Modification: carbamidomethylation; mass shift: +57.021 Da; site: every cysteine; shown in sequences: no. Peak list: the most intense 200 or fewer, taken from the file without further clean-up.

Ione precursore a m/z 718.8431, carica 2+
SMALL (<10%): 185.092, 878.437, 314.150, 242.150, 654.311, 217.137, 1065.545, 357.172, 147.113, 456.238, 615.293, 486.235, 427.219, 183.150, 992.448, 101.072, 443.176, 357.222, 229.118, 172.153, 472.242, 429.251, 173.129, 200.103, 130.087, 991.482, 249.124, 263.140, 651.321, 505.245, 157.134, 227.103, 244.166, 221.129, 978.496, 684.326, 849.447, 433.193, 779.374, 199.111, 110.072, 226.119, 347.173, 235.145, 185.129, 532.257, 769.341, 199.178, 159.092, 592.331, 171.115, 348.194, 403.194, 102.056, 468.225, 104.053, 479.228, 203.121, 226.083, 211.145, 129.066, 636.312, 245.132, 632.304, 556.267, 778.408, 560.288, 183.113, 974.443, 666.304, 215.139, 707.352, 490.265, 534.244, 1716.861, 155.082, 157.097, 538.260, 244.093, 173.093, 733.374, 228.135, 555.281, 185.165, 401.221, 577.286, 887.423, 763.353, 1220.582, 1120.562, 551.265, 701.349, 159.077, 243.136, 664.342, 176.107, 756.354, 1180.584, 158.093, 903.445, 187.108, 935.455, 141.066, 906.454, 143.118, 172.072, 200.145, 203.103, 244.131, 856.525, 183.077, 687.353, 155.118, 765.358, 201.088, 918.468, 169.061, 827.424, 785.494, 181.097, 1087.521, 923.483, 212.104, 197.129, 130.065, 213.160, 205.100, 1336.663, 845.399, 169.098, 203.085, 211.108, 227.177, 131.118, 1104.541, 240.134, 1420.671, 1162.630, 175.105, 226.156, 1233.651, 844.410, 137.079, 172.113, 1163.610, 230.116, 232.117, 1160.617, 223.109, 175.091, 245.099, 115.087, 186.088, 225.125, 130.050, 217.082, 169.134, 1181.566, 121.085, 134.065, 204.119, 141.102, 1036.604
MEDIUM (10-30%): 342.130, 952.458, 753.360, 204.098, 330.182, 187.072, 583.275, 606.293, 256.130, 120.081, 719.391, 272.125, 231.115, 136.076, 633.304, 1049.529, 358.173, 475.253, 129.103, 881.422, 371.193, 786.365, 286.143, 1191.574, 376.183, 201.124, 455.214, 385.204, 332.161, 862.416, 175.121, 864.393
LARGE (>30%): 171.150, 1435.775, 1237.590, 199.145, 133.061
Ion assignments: 133.061 y1; 204.098 y2; 330.182 b3-H2O; 187.072 y2-NH3; 120.081 imm F; 231.115 b2-H2O; 633.304 b6-H2O; 786.365 y7; 332.161 y3; 992.448 b9; 101.072 imm Q; 249.124 b2; 651.321 b6; 221.129 a2; 532.257 b5-H2O; 769.341 y7-NH3; 348.194 b3; 102.056 imm E; 104.053 imm M; 479.228 b4; 974.443 b9-H2O; 887.423 y8; 1087.521 b10-H2O; 205.100 y2 isotope; 232.117 b2-H2O isotope; 186.088 y2-H2O; 121.085 imm F isotope; 134.065 y1 isotope
Candidates, best first:
1) FTVMATPEDLQAN | 0.99
Modified residues: none
Error: +4.4 ppm
Intensity explained: 18%
Backbone bonds with an ion: 9 of 12
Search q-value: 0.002
Species: Sordaria macrospora
Peptide ends: one end was not made by the enzyme
Order taken from the database: F1-T2, P7-D9

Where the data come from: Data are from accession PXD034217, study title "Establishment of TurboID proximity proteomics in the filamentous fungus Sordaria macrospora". Material from Sordaria macrospora was analysed. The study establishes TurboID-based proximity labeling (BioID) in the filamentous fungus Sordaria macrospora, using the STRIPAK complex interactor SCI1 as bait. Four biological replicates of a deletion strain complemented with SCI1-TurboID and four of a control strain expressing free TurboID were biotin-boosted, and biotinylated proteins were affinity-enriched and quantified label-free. Experimental condition: material: mycelium; medium: Sordaria Westergaard's medium with 50 nM biotin and 40 mg/L arginine; time: 4 days growth; treatment: biotin boost 10 µM, 30 min; extract: biotin affinity purification (Strep-Tactin). Cleavage enzyme: trypsin. The peptides were measured on Q Exactive HF. The peak lists were processed by MaxQuant, which moves fragments of known charge to their 1+ m/z.